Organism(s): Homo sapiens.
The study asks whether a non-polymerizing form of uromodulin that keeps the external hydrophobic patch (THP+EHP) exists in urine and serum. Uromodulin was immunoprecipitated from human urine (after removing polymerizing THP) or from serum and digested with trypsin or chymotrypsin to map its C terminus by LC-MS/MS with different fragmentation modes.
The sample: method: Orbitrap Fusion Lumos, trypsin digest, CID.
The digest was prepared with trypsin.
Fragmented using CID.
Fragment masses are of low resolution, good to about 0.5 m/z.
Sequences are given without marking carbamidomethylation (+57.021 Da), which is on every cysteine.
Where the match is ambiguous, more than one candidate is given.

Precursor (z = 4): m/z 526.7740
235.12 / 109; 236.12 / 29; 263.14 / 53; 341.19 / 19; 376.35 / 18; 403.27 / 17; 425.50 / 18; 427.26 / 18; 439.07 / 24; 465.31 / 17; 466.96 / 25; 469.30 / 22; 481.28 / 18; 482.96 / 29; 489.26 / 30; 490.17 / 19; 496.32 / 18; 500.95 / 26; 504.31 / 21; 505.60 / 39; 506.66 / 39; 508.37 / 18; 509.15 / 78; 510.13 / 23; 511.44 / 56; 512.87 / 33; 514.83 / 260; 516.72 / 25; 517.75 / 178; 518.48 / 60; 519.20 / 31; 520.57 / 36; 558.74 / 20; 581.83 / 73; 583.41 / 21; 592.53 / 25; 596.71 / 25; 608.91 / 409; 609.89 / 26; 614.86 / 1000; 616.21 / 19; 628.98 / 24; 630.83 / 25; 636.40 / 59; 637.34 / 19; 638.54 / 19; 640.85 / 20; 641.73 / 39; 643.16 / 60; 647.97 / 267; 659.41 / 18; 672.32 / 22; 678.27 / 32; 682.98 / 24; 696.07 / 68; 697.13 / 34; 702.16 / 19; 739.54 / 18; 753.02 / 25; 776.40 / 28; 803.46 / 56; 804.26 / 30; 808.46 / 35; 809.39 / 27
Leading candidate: YVVHTNYDEYAIFLTKK (confidence 0.99)
Molecular formula: C100H146N22O28 | Error: -0.4 ppm | Matched intensity: 24% | Cleavages seen: 5 of 16 | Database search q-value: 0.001 | Protein match: Protein AMBP (AMBP, P02760) | Protein positions: 121-137 | Protein's organism: Homo sapiens | Precursor neutral mass: 2103.067 Da | Cleavage: one end was not made by the enzyme | Residues whose order the peaks leave open: V3-T5, N6-I12, L14-K17
Peaks accounted for: y15-H2O^3+ (608.91), y16^3+ (647.97), a2 (235.12), y5 (636.40), b2 (263.14), y4 (489.26), y12^2+ (753.02), y5 13C (637.34)